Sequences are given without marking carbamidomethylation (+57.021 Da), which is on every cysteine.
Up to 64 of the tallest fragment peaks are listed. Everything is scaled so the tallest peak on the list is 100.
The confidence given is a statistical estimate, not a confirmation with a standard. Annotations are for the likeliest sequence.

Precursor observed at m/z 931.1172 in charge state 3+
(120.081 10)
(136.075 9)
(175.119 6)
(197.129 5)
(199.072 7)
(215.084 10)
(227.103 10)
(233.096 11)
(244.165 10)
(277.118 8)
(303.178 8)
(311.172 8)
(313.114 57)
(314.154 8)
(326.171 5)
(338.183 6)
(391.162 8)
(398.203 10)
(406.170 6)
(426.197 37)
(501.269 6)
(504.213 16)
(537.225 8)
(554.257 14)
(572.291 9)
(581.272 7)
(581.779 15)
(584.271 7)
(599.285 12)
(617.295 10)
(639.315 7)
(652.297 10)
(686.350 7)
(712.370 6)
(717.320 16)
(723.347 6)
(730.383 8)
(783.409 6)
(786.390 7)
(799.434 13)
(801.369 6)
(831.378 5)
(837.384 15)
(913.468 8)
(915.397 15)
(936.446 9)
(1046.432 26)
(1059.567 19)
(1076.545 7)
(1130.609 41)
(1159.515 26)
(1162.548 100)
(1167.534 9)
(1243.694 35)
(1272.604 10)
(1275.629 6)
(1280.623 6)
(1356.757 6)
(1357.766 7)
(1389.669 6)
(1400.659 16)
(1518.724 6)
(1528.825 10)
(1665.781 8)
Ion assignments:
120.081  Imm-F
136.075  Imm-Y
175.119  y1+
197.129  internal PV
199.072  b2+
227.103  internal PE
277.118  internal FE
303.178  y3+
311.172  internal NPV
313.114  b3+
326.171  internal PEV
391.162  internal FEN
398.203  a4+
406.170  internal QYN
426.197  b4+
537.225  b5-NH3+
554.257  b5+
581.272  y5+
581.779  y11++
652.297  y6+
686.350  internal PVVFEN
717.320  b6+
723.347  y7+
837.384  y8+
936.446  y9+
1162.548  y11+
1275.629  y12+
1389.669  y13+
1518.724  y14+
1665.781  y15+
Candidate sequences:
#1 TN(-nh3)NLQYNPVVFENLPEVNAAYDAGR - about even
#2 TNN(-nh3)LQYNPVVFENLPEVNAAYDAGR - less likely
Too few site-determining ions to place the modification firmly.
Neutral mass: 2790.330 Da

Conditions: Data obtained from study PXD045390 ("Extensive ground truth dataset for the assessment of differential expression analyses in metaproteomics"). Proteolysis was carried out with trypsin. The instrument was Orbitrap Exploris 480, and the fragmentation method was HCD.